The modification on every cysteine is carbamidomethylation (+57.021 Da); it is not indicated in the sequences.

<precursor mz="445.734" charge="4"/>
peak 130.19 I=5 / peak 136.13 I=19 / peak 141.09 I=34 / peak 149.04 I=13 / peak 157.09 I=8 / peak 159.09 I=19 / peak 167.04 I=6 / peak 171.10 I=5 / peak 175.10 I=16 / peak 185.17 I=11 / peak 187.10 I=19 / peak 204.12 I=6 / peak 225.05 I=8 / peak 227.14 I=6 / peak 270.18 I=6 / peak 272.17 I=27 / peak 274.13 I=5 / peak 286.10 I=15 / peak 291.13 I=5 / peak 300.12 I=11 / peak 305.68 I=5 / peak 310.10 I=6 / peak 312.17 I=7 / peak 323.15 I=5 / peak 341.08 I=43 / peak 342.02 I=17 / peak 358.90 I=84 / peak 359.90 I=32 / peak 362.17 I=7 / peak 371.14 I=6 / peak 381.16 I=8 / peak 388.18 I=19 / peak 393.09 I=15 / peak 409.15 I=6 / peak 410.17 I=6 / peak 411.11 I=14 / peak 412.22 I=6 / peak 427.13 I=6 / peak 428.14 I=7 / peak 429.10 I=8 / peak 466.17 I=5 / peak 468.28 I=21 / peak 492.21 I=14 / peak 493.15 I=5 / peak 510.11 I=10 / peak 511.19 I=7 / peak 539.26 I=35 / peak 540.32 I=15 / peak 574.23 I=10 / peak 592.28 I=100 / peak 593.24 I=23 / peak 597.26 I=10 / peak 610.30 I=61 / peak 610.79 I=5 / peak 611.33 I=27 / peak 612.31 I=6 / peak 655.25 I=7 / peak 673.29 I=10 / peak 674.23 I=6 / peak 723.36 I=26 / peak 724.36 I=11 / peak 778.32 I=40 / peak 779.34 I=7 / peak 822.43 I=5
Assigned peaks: 136.13 imm Y | 175.10 y1+ | 270.18 y5++ | 305.68 y6++ | 310.10 b3+ | 312.17 y2+ | 362.17 y7++ | 393.09 b4-H2O+ | 411.11 b4+ or y3+ | 468.28 y4+ | 492.21 b5-H2O+ | 493.15 b5-H2O+ M+1 | 510.11 b5+ | 539.26 y5+ | 540.32 y5+ M+1 | 592.28 y6-H2O+ | 610.30 y6+ | 655.25 b6-H2O+ | 673.29 b6+ | 674.23 b6+ M+1 | 723.36 y7+ | 724.36 y7+ M+1 | 822.43 y8+
Candidate sequences:
1. GDHTVYVGEVIAAGVHR: 99%
Mods: none
Formula: C78H122N24O24
Monoisotopic mass: 1778.9064 Da
Share of listed intensity explained: 41%
Bond coverage: 10 of 16
Organism: Trichodesmium erythraeum

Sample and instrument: This sample is of Trichodesmium erythraeum IMS101 origin. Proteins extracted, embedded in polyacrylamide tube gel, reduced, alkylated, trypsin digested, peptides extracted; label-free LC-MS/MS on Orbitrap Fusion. Recorded for this sample: strain: IMS101. Proteins were proteolysed with trypsin. What were the spectra measured on? Orbitrap Fusion. MS2 resolution: low (0.5 m/z tolerance).